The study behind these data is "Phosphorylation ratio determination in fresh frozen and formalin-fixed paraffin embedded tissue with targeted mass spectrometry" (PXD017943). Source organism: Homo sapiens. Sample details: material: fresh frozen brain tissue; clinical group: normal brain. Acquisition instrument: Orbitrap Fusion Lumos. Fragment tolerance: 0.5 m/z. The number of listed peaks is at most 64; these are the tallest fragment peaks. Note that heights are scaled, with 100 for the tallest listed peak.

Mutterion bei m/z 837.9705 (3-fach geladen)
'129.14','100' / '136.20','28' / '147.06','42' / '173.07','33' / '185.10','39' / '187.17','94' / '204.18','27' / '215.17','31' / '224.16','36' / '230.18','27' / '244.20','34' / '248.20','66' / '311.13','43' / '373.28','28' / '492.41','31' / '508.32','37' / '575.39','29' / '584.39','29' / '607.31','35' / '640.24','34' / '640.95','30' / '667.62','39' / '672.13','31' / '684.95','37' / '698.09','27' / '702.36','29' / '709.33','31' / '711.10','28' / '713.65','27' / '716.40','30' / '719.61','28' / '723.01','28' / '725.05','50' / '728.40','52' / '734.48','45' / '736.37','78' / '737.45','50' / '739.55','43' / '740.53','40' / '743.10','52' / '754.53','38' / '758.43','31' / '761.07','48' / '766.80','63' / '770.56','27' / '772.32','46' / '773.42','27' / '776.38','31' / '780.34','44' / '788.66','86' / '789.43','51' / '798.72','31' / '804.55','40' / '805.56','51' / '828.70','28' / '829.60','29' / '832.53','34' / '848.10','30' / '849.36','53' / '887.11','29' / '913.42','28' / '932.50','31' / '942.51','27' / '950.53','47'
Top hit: none found
Precursor neutral mass: 2510.890 Da